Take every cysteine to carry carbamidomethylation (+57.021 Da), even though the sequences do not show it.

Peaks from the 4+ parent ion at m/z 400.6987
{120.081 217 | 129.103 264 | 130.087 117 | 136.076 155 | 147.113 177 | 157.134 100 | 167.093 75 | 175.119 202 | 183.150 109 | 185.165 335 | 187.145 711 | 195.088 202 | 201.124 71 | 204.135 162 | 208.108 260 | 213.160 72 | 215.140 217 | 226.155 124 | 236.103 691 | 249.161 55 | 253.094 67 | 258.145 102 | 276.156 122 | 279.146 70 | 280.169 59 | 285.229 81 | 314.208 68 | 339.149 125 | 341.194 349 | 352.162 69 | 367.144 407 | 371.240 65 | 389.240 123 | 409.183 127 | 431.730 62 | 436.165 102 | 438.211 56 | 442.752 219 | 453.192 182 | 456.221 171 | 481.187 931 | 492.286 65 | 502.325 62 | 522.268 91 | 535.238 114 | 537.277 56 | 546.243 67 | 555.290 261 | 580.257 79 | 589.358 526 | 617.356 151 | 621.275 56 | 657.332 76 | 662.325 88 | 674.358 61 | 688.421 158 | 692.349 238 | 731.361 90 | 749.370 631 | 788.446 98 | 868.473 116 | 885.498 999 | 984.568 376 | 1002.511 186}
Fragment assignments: 147.113 is y(1); 204.135 is y(2); 341.194 is y(3); 456.221 is y(4); 555.290 is y(5); 692.349 is y(6); 749.370 is y(7); 431.730 is y(8)^2+; 481.187 is b(4); 580.257 is b(5); 129.103 is y(1)-H2O; 130.087 is y(1)-NH3; 438.211 is y(4)-H2O; 537.277 is y(5)-H2O; 731.361 is y(7)-H2O; 1002.511 is y(10)-H2O; 453.192 is a(4); 258.145 is int VGT; 352.162 is int HVD; 409.183 is int GHVD
Likeliest peptide: VHM[Oxidation]N[Ammonia-loss]VGTIGHVDHGK
Reliability: tentative

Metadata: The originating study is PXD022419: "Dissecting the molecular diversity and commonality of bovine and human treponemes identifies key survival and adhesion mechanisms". The digest was prepared with trypsin. Measurements were performed with Q Exactive as the instrument.